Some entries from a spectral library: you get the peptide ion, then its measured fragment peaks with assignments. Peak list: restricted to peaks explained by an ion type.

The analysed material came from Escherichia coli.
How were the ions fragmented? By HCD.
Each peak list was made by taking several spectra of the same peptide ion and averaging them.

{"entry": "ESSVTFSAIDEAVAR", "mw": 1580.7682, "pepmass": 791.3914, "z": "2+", "mz_array": [120.081,159.113,169.097,173.129,175.119,187.108,199.072,201.124,217.082,221.129,246.157,249.124,286.104,304.114,375.188,385.172,416.262,486.220,545.306,660.332,773.418,844.454,931.486,1078.555,1179.603,1278.669], "intensity_array": [0.143,0.116,0.099,0.086,0.208,0.082,0.108,0.112,0.116,0.085,0.105,0.068,0.480,0.177,0.088,0.215,0.126,0.216,0.281,0.319,0.377,0.436,0.998,0.755,1.000,0.089], "ann": ["Imm-F","internal SV-CO","internal SV-H2O","internal VT-CO","y(1)","internal SV","b(2)-H2O","internal VT","b(2)","internal TF-CO","y(2)","internal TF","b(3)-H2O","b(3)","internal SSVT","b(4)-H2O","y(4)","b(5)-H2O","y(5)","y(6)","y(7)","y(8)","y(9)","y(10)","y(11)","y(12)"]}
Certainty: almost certain, 99%

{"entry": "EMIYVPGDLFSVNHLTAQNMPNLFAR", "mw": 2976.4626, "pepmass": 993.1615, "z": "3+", "mz_array": [136.076,175.119,200.140,228.134,233.095,235.144,243.080,249.159,261.090,263.139,270.108,277.155,356.164,374.174,383.193,509.243,519.227,530.260,537.238,717.405,848.443,962.488,1090.545,1161.586,1171.591,1262.631,1375.716,1512.775,1626.814], "intensity_array": [0.591,0.194,0.228,0.209,0.482,0.172,0.111,0.181,1.000,0.108,0.331,0.248,0.347,0.595,0.178,0.100,0.111,0.127,0.182,0.455,0.126,0.165,0.169,0.238,0.746,0.474,0.274,0.198,0.273], "ann": ["Imm-Y","y(1)","internal NL-CO","internal NL","a(2)","internal YV-CO","b(2)-H2O","internal IY-CO","b(2)","internal YV","internal PGD","internal IY","b(3)-H2O","b(3)","internal PGDL","a(4)","b(4)-H2O","internal PGDLF","b(4)","y(6)","y(7)","y(8)","y(9)","y(10)","y(21)++","y(11)","y(12)","y(13)","y(14)"]}
Certainty: almost certain, 99%

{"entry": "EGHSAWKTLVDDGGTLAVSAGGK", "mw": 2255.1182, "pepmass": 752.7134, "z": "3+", "mz_array": [129.102,261.156,330.130,332.192,419.225,518.294,589.331,702.418,860.482,917.506,1032.532,1147.560,1246.626], "intensity_array": [0.148,0.378,0.212,0.230,1.000,0.349,0.470,0.300,0.187,0.359,0.258,0.533,0.238], "ann": ["y(1)-H2O","y(3)","internal VDD","y(4)","y(5)","y(6)","y(7)","y(8)","y(10)","y(11)","y(12)","y(13)","y(14)"]}
Certainty: almost certain, 99%

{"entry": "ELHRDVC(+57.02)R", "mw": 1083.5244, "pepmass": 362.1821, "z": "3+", "mz_array": [84.045,86.097,102.055,110.072,112.087,158.092,175.119,215.139,259.645,281.473,317.159,318.123,335.150,344.663,353.176,356.179,413.194,421.707,434.218,478.247,549.245,633.310], "intensity_array": [0.250,0.349,0.188,1.000,0.285,0.086,0.386,0.368,0.118,0.229,0.234,0.069,0.330,0.064,0.666,0.261,0.090,0.759,0.263,0.086,0.210,0.063], "ann": ["Imm-E-H2O","Imm-L/I","a(1)","Imm-H","Imm-R-NH3","y(1)-NH3","y(1)","a(2)","b(4)-H2O++","y(6)+++","b(5)-H2O++","y(2)-NH3","y(2)","y(5)-NH3++","y(5)++","p-H2O+++","y(6)-NH3++","y(6)++","y(3)","y(7)++","y(4)","b(5)-H2O"]}
Certainty: almost certain, 99%